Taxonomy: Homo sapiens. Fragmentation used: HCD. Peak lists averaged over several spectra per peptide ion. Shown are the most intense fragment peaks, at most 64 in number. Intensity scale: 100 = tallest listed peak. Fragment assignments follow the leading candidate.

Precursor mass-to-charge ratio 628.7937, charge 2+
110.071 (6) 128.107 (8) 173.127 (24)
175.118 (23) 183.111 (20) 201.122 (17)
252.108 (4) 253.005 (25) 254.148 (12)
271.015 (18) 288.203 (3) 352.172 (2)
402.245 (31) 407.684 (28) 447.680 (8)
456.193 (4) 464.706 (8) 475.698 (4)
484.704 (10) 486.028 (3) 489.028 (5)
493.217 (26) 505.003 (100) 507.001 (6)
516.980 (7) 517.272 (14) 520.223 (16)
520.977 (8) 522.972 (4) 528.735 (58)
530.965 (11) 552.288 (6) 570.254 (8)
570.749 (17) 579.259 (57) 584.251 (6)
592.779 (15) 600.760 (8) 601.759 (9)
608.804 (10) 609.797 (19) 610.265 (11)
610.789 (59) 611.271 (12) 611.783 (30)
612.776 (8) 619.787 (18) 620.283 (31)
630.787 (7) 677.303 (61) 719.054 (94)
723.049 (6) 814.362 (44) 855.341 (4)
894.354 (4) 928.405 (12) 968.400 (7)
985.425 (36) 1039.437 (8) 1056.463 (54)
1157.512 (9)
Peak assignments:
* 175.12 = y_1
* 288.20 = y_2
* 402.25 = y_3
* 517.27 = y_4
* 677.30 = y_5
* 814.36 = y_6
* 407.68 = y_6 2+
* 928.41 = y_7
* 464.71 = y_7 2+
* 985.43 = y_8
* 493.22 = y_8 2+
* 1056.46 = y_9
* 528.74 = y_9 2+
* 1157.51 = y_10
* 579.26 = y_10 2+
* 201.12 = b_2
* 855.34 = b_8
* 456.19 = y_7-NH3 2+
* 968.40 = y_8-NH3
* 484.70 = y_8-NH3 2+
* 1039.44 = y_9-NH3
* 520.22 = y_9-NH3 2+
* 570.25 = y_10-H2O 2+
* 570.75 = y_10-NH3 2+
* 183.11 = b_2-H2O
* 254.15 = b_3-H2O
* 173.13 = a_2
* 619.79 = p-H2O 2+
* 620.28 = p-NH3 2+
* 252.11 = internal NH
* 110.07 = immonium H
Match: VTAGNHC[+57.0215]DNLR
P(correct): 99%
Mods: carbamidomethylation on C7; Chemical formula: C49H81N19O18S; Matched intensity: 57%